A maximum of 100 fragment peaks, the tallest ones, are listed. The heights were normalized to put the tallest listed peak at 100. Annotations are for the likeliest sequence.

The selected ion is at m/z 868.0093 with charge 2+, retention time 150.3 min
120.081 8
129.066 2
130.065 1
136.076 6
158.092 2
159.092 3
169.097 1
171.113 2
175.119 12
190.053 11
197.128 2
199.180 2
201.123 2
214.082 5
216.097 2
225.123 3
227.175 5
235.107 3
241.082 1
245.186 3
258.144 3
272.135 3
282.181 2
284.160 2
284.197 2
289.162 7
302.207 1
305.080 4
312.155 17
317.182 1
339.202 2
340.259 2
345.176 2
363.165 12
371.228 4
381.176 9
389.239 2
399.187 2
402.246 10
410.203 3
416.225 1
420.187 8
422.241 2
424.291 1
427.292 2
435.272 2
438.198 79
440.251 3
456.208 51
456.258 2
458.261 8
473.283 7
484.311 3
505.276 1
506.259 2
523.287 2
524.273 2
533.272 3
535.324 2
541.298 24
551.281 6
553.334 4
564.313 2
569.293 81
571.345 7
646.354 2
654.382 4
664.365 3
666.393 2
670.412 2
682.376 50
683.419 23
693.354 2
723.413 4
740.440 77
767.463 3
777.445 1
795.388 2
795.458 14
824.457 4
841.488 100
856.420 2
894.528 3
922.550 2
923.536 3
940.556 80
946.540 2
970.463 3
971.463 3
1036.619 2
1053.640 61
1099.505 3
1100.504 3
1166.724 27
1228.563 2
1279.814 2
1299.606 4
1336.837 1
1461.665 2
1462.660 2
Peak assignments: 175.119 (y1), 289.162 (y2), 402.246 (y3), 473.283 (y4), 683.419 (y6), 740.440 (y7), 841.488 (y8), 940.556 (y9), 1053.640 (y10), 1166.724 (y11), 1279.814 (y12), 1336.837 (y13), 225.123 (b2), 312.155 (b3), 399.187 (b4), 456.208 (b5), 569.293 (b6), 682.376 (b7), 795.458 (b8), 894.528 (b9), 158.092 (y1-NH3), 272.135 (y2-NH3), 456.258 (y4-NH3), 666.393 (y6-NH3), 723.413 (y7-NH3), 824.457 (y8-NH3), 922.550 (y9-H2O), 923.536 (y9-NH3), 1036.619 (y10-NH3), 381.176 (b4-H2O), 438.198 (b5-H2O), 551.281 (b6-H2O), 664.365 (b7-H2O), 777.445 (b8-H2O), 197.128 (a2), 284.160 (a3), 541.298 (a6), 654.382 (a7), 767.463 (a8), 171.113 (internal GL), 199.180 (internal LL-CO), 201.123 (internal LS), 227.175 (internal LL), 258.144 (internal SGL), 282.181 (internal PLA), 284.197 (internal GLL), 339.202 (internal GPLA), 340.259 (internal LLL), 345.176 (internal LSSG), 371.228 (internal SGLL), 427.292 (internal LLVT)
ID: (-17.03)-QLSSGLLLVTGPLALNR (firm, 99%)
Mods: cyclisation to pyroglutamate on the N-terminus; Chemical formula: C78H135N21O23; Calculated monoisotopic mass: 1734.0040 Da; Order not shown by the fragments: Q1-L2, P12-L13

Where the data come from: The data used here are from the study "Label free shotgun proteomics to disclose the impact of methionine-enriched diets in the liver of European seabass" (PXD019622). The sample was taken from Dicentrarchus labrax. Sample conditions: material: liver; time: 85 days of feeding. Protease for the digest: trypsin. Analysis was carried out on Q Exactive.